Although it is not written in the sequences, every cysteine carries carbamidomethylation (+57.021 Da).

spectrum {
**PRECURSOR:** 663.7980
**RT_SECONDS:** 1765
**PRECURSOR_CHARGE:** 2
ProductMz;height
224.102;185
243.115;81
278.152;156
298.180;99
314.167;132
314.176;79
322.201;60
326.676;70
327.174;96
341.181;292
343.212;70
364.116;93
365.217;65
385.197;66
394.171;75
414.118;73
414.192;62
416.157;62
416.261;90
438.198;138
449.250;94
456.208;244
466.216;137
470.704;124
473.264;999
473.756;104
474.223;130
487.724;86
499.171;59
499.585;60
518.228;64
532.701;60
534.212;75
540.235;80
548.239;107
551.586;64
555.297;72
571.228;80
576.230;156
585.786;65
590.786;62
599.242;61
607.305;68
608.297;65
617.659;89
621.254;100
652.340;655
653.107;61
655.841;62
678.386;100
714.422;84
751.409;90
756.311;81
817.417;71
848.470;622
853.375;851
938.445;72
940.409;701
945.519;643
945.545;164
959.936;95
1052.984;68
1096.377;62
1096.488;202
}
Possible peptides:
  ETGVSPSFDEMK: 90%
Modified residues: none
Molecular formula: C56H87N13O22S
Calculated monoisotopic mass: 1325.5809 Da
Intensity explained: 30%
Bond coverage: 5 of 11
Order not fixed by the main ion series: E1-T2, G3-V4, S7-E10, M11-K12
Peak identities: y7 = 853.375, y8 = 940.409, internal GVSP = 341.181, b5-H2O = 456.208, y10 = 1096.488, y2 = 278.152, internal PSFDE = 576.230, b5 = 474.223, y8^2 = 470.704, y6 = 756.311, y10-NH3^2 = 540.235

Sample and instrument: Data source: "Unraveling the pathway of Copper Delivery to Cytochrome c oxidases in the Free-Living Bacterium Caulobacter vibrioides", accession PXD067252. Sample origin: Caulobacter vibrioides NA1000. Sample details: strain: NA1000; material: whole cells. Proteolytic enzyme: trypsin. Instrument: timsTOF Pro.